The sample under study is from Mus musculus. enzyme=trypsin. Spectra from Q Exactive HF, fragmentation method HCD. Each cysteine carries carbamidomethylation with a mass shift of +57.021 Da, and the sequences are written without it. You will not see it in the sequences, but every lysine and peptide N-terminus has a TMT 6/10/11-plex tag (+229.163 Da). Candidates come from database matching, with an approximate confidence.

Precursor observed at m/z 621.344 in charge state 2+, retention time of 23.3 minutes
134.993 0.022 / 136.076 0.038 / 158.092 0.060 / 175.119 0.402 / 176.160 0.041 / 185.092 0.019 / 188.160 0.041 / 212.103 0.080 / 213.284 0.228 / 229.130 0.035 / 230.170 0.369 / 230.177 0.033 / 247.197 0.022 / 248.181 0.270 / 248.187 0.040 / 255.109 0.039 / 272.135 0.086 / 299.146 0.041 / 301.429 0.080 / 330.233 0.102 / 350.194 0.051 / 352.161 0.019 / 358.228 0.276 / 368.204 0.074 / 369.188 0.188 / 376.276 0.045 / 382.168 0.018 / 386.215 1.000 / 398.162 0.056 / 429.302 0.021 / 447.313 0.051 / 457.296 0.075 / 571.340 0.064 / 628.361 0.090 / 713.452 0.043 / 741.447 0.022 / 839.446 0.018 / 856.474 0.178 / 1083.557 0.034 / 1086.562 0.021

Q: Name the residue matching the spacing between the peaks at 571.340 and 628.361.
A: A difference of 57.021 is observed; it matches glycine (G), residue mass 57.021.

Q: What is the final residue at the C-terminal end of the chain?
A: R, arginine.

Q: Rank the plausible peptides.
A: QVNGIDPNR (confidence 99%)

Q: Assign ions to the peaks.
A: y1-NH3 = 158.092, y1 = 175.119, internal-PN = 212.103, whole tag = 230.170, y2-NH3 = 272.135, a1 = 330.233, b1 = 358.228, y3-H2O = 368.204, y3-NH3 = 369.188, y3 = 386.215, a2 = 429.302, b2 = 457.296, b3 = 571.340, b4 = 628.361, a5 = 713.452, b5 = 741.447, b6-NH3 = 839.446, b6 = 856.474

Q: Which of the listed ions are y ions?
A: y1 and y3.

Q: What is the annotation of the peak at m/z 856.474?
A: The identity of the m/z 856.474 peak is b6: the first 6 residues (QVNGID), charge 1+.

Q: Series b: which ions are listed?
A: b1, b2, b3, b4, b5 and b6.

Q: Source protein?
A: Syntaxin-binding protein 6 (Stxbp6, Q8R3T5), residues 87 to 95.